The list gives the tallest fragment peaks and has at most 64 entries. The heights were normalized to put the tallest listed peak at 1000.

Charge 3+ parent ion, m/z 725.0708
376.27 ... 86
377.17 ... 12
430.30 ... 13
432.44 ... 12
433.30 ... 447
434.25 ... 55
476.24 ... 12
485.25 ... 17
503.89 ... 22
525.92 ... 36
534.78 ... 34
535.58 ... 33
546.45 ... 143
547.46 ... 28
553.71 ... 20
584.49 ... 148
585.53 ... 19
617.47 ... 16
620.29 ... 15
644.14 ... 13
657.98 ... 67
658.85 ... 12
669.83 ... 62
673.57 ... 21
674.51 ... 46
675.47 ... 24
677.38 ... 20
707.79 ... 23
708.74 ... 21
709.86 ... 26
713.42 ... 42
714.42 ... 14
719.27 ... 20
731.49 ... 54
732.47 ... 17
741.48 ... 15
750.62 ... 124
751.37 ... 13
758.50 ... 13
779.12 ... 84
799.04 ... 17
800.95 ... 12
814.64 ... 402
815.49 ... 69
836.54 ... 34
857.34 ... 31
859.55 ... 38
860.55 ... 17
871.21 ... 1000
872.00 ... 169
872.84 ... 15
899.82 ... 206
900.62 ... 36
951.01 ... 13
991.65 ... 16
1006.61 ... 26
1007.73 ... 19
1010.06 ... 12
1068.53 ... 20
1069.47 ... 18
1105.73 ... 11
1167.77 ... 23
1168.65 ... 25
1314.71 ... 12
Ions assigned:
376.27	y_1
433.30	y_2
546.45	y_3
674.51	y_5
731.49	y_6
859.55	y_7
1006.61	y_8
503.89	y_8++
1105.73	y_9
1068.53	b_8
534.78	b_8++
1167.77	b_9
584.49	b_9++
1314.71	b_10
657.98	b_10++
750.62	b_12++
779.12	b_13++
814.64	b_14++
871.21	b_15++
899.82	b_16++
525.92	b_8-H2O++
377.17	y_1 iso1
434.25	y_2 iso1
547.46	y_3 iso1
675.47	y_5 iso1
732.47	y_6 iso1
860.55	y_7 iso1
1007.73	y_8 iso1
Peptide: [TMT6plex]-HEVSGETVVFQGGALGK[TMT6plex] (99%)
Elemental formula: C91[13C]8H159N23[15N]2O29; Taxon: Homo sapiens

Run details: Species of origin: Homo sapiens. Peptides were generated by digestion with trypsin. Instrument and fragmentation method: Orbitrap Fusion Lumos, CID. MS2 resolution: low (0.5 m/z tolerance).